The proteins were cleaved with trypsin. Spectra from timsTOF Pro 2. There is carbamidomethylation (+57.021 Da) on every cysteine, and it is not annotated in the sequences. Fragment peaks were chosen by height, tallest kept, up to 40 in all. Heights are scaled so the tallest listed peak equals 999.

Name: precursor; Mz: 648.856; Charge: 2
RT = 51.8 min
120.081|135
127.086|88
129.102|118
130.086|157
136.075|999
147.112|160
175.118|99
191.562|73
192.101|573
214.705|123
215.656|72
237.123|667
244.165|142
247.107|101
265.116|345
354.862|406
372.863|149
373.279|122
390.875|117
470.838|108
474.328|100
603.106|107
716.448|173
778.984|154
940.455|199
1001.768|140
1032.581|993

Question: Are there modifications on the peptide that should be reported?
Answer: Modifications to report: none.

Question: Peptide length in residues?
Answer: Its length is 11 residues.

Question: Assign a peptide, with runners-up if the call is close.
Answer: YTSTQIETLIK
Match probability: 0.99
Other contenders: n/a

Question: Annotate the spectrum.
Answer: 136.08 imm Y, 1032.58 y9, 237.12 a2, 265.12 b2, 716.45 y6, 147.11 y1, 130.09 y1-17, 373.28 y3, 129.10 y1-18, 247.11 b2-18, 474.33 y4

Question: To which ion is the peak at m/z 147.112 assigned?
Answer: The peak at m/z 147.112 is y1: the last residue (K), charge 1+.